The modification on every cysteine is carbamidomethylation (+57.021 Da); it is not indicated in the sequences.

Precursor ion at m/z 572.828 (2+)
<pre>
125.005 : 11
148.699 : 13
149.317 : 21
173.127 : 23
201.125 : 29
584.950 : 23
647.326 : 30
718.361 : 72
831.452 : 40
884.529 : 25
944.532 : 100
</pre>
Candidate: TVIIATGAGWR, probability 0.90
Modified residues: none; Chemical formula: C52H85N15O14; Calculated monoisotopic mass: 1143.6400 Da; Explained intensity: 76%; Bonds covered: 4 of 10; Taxon: Staphylococcus aureus; Observed mass: 1143.641 Da; Order not shown by the fragments: T1-V2, T6-R11
Fragment annotation: y6 at 647.326, y7 at 718.361, y8 at 831.452, y9 at 944.532, b2 at 201.125, a2 at 173.127

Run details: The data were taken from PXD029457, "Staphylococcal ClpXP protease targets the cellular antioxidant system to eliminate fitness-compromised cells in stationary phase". Sample origin: Staphylococcus aureus. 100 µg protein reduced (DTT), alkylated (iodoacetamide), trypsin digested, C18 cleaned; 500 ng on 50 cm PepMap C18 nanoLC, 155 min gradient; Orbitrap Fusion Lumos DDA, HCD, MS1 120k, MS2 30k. For digestion, trypsin was used. The instrument in this experiment was Orbitrap Fusion Lumos.